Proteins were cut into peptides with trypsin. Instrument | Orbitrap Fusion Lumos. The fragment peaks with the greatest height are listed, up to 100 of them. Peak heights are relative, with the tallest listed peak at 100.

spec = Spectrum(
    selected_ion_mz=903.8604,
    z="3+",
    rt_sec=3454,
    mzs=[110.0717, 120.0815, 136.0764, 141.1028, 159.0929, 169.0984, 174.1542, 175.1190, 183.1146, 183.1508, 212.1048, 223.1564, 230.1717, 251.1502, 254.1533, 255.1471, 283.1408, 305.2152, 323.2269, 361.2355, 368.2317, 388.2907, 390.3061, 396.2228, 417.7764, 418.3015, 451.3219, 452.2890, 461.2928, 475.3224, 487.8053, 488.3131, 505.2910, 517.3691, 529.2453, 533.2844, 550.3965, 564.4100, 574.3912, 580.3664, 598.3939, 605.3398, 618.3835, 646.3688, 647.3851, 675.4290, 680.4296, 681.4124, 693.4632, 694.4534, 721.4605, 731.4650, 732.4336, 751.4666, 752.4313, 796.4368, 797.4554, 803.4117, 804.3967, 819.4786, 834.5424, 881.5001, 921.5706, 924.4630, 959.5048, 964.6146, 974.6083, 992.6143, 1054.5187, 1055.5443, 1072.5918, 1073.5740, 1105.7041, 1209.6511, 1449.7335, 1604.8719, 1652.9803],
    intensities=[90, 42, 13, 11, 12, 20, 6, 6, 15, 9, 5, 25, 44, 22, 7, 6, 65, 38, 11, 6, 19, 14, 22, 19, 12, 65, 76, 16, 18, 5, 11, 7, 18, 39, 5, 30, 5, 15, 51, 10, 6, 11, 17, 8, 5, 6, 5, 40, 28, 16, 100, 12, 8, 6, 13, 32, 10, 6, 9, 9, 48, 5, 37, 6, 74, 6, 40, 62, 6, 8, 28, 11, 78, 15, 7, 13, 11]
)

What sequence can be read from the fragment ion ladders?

Precursor record: m/z 903.8604 | charge 3+ | neutral mass 2708.559 Da.

y series (read from the C-terminus; start 19.018, water plus a proton):
y1 451.3219: +432.3041 = K(+304.21)
y2 580.3664: +129.0445 = E
y3 681.4124: +101.0460 = T
y4 796.4368: +115.0244 = D
y5 959.5048: +163.0680 = Y
y6 1072.5918: +113.0870 = L/I
y7 1209.6511: +137.0593 = H
y? 1604.8719: +395.2208 = an open gap
Spacing between the final y ion and MH+: 1104.69 = an open gap

b series, reading in from the N-terminus, initial value a proton (1.007):
b1 418.3015: +417.2942 = L/I with the terminal +304.21
b2 517.3691: +99.0676 = V
b3 574.3912: +57.0221 = G
b4 721.4605: +147.0693 = F
b5 834.5424: +113.0819 = L/I
b6 921.5706: +87.0282 = S
b7 992.6143: +71.0437 = A
b8 1105.7041: +113.0898 = L/I

Putting the steps together: [TMTpro]-LVGFLSAL[gap 395.2208]HLYDTEK[TMTpro]. This is not a full sequence. Leu and Ile weigh the same, so both are written L.

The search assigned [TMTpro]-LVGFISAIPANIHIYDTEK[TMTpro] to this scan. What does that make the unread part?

395.2208 = PANI (calculated 395.217)
The peptide's calculated mass is 2708.540 Da.

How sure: 0.99
Assigned peaks: b4+ 721.4605 | imm. H 110.0717 | b8+ 1105.7041 | y1+ 451.3219 | y5+ 959.5048 | int PAN 283.1408 | b1+ 418.3015 | b7+ 992.6143 | b3+ 574.3912 | b5+ 834.5424 | imm. F 120.0815 | y3+ 681.4124 | b7-H2O+ 974.6083 | b2+ 517.3691 | intact tag 305.2152 | b6+ 921.5706 | y4+ 796.4368 | int PANIH 533.2844 | a4+ 693.4632 | y6+ 1072.5918 | int IH-CO 223.1564 | int IH 251.1502 | a1+ 390.3061 | int PA 169.0984 | int IPAN 396.2228 | y7+ 1209.6511 | imm. Y 136.0764 | y11+ 1604.8719 | int PA-CO 141.1028 | y2+ 580.3664 | int PANIHI 646.3688 | a7+ 964.6146 | int HIYD 529.2453